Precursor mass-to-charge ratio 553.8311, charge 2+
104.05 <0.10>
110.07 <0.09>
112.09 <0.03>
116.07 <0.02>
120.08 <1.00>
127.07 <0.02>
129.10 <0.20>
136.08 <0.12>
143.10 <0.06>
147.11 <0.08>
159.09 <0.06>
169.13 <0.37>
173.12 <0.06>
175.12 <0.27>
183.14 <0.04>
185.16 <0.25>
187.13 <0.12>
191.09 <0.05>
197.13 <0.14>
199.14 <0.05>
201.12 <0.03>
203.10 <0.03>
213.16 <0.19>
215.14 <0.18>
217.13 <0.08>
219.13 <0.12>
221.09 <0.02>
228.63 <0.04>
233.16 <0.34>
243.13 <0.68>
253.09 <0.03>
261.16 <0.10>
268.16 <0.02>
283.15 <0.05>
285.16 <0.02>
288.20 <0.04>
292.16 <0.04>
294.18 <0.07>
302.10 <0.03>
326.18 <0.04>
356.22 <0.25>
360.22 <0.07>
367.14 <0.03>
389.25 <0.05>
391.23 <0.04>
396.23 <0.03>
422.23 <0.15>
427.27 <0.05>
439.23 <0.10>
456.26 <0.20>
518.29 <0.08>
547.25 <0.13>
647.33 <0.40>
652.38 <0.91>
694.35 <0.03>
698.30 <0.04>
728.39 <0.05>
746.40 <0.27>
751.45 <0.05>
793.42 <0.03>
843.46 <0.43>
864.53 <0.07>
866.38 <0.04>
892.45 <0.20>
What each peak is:
mz,ion
175.12,y1
456.26,y4
652.38,y6
751.45,y7
864.53,y8
243.13,b2
356.22,b3
439.23,y4-17
215.14,a2
294.18,int(PVP)
391.23,int(PVPP)
112.09,imm R-17
Matches:
1. LELVPVPPSR: 99%
PTMs: none | Molecular formula: C51H87N13O14 | Calculated monoisotopic mass: 1105.6495 Da | Error: -1.7 ppm | Explained intensity: 32% | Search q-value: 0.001 | Protein: Scinderin (SCIN, Q5ZIV9) | Species: Gallus gallus | Order not shown by the fragments: L1-E2, P5-V6, P7-S9

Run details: Species sampled: Gallus gallus. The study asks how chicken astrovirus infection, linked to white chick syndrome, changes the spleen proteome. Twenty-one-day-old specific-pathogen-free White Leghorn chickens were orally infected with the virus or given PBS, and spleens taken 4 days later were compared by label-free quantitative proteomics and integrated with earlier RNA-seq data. Recorded for this sample: strain: specific-pathogen-free White Leghorn; material: spleen; time: 4 days post-infection. The proteins were cleaved with trypsin. Instrument for these spectra: Q Exactive.